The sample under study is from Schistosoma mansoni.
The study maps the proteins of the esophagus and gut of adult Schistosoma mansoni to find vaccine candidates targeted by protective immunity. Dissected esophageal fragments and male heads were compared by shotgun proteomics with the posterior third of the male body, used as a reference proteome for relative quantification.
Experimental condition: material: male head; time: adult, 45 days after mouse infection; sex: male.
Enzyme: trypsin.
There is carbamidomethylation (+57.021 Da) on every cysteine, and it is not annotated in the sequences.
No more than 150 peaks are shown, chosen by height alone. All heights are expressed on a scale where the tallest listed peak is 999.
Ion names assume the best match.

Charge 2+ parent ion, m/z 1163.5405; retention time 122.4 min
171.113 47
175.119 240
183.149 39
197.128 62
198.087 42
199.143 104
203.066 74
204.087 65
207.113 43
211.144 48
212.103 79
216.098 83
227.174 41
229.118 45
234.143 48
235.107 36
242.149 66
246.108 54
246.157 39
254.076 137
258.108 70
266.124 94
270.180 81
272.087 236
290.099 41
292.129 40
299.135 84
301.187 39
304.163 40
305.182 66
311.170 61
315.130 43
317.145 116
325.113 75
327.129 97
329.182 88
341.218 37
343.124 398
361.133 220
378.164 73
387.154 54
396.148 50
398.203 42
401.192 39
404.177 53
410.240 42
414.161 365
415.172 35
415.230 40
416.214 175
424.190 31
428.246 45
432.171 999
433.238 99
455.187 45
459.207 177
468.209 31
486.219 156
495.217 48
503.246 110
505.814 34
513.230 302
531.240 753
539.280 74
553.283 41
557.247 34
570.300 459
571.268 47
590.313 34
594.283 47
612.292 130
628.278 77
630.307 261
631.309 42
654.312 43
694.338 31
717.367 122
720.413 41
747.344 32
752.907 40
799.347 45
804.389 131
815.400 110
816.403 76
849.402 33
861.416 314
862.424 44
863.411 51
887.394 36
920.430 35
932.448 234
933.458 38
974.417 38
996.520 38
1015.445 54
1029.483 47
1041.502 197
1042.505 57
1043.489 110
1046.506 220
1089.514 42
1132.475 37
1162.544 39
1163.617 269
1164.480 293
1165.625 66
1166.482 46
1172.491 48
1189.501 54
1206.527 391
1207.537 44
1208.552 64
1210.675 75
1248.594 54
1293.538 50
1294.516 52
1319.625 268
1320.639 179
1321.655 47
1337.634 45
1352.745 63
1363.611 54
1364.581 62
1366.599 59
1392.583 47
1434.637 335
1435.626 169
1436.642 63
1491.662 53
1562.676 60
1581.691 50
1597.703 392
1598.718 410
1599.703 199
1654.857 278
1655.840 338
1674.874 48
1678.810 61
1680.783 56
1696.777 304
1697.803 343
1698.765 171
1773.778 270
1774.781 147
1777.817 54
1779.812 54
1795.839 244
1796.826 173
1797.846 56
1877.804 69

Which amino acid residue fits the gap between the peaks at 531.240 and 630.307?
Gap of 99.067 observed, consistent with residue mass 99.068 for valine (V).

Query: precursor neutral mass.
2325.066 Da, obtained as 2 × (m/z − 1.00728).

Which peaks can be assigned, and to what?
234.14 = y2, 305.18 = y3, 433.24 = y4, 570.30 = y5, 717.37 = y6, 804.39 = y7, 861.42 = y8, 932.45 = y9, 1046.51 = y10, 1206.53 = y11, 1319.63 = y12, 1434.64 = y13, 1597.70 = y14, 799.35 = y14 2+, 1696.78 = y15, 1795.84 = y16, 203.07 = b2, 290.10 = b3, 361.13 = b4, 432.17 = b5, 531.24 = b6, 630.31 = b7, 415.23 = y4-H2O, 416.21 = y4-NH3, 1029.48 = y10-NH3, 1189.50 = y11-NH3, 1777.82 = y16-H2O, 272.09 = b3-H2O, 343.12 = b4-H2O, 414.16 = b5-H2O, 513.23 = b6-H2O, 612.29 = b7-H2O, 404.18 = a5, 503.25 = a6, 171.11 = AV internal, 198.09 = AGS-H2O internal, 199.14 = VV internal, 207.11 = SF-CO internal, 216.10 = AGS internal, 229.12 = DI internal, 235.11 = SF internal, 242.15 = AAV internal, 246.11 = SSA internal, 266.12 = HQ internal, 270.18 = AVV internal, 292.13 = GSF internal, 317.15 = SSAA internal, 329.18 = SAAV internal, 341.22 = AAVV internal, 378.16 = VYD internal, 424.19 = HQAS internal, 631.31 = b7 isotope, 862.42 = y8 isotope, 933.46 = y9 isotope, 1207.54 = y11 isotope, 1320.64 = y12 isotope, 1598.72 = y14 isotope

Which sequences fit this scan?
DSSAAVVVYDICNAGSFHQASK - almost certain

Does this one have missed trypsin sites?
No missed sites.

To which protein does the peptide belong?
Rab6, putative (A0A3Q0KRS3), residues 82 to 103 (not unique: other genes encoding it, 1).